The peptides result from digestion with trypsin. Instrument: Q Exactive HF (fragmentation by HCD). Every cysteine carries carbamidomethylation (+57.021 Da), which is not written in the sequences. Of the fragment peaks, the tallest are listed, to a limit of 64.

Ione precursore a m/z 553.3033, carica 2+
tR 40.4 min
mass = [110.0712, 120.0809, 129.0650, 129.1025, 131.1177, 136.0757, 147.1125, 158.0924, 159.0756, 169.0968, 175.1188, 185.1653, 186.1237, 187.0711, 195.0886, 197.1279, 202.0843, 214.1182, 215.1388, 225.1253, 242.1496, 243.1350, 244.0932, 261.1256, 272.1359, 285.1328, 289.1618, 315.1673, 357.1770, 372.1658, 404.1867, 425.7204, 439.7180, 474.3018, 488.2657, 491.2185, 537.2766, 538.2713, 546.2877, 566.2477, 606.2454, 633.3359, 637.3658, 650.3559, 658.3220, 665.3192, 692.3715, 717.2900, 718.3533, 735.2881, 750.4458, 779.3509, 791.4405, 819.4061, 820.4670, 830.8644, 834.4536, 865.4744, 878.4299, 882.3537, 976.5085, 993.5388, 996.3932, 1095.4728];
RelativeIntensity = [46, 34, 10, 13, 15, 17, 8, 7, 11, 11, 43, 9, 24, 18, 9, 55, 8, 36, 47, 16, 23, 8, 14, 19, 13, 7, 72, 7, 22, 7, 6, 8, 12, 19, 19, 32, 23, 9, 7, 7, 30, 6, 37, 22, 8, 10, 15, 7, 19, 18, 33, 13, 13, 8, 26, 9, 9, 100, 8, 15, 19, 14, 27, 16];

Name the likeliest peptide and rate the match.
GEVGLLFTNR
Estimated confidence: confident
Competing matches: nothing close

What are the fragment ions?
y1 at 175.12; y2 at 289.16; y4 at 537.28; y5 at 650.36; y7 at 820.47; b2 at 187.07; y1-NH3 at 158.09; y2-NH3 at 272.14; y5-NH3 at 633.34; a2 at 159.08; imm F at 120.08